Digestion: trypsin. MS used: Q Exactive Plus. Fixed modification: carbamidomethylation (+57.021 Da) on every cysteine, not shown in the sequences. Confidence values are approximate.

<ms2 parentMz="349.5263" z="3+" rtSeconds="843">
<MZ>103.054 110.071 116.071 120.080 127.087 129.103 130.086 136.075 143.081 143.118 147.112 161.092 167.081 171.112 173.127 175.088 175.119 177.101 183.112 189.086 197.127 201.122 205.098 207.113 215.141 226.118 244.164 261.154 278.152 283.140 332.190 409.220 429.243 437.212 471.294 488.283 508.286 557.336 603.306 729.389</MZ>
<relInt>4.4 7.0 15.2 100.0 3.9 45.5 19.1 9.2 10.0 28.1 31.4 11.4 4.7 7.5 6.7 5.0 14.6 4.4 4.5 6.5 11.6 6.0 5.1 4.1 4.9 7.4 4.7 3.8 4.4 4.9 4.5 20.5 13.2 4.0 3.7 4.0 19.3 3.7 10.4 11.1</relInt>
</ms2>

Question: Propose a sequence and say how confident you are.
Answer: FGLGDKPANK, probability 99%

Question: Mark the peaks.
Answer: 120.080 = F immonium | 129.103 = y1-H2O | 147.112 = y1 | 143.118 = int. GL-CO | 130.086 = y1-NH3 | 429.243 = y4 | 729.389 = y7 | 171.112 = int. GL | 205.098 = b2 | 283.140 = int. PAN | 332.190 = y3 | 177.101 = a2 | 261.154 = y2 | 557.336 = y5

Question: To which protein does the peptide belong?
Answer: Soluble inorganic pyrophosphatase 6, chloroplastic (PPA6, Q9LXC9), residues 261 to 270 (shared; other genes: 1).

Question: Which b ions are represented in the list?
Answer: b2.